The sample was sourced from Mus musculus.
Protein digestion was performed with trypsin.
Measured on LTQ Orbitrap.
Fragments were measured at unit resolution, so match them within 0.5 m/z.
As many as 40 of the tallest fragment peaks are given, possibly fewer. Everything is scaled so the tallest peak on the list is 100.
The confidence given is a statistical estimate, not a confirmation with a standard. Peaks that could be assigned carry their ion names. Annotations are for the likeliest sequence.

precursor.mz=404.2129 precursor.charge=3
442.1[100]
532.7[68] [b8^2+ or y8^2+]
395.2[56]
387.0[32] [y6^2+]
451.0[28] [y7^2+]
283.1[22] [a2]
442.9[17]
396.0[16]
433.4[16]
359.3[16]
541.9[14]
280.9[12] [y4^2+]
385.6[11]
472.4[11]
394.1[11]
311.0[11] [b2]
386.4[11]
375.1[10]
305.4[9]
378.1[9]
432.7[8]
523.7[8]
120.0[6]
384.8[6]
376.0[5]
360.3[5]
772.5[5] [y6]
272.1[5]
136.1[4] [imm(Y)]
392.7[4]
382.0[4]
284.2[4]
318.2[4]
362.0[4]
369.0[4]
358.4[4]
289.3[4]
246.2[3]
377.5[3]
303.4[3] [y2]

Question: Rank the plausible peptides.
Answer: FYQPDKERK (prob. 99%)

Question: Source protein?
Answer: Platelet-activating factor acetylhydrolase (Pla2g7, Q60963), residues 333 to 341.

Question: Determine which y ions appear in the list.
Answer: y2, y4, y6 and y7.

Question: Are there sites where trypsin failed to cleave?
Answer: Missed cleavage count: 2; located after K6 and R8.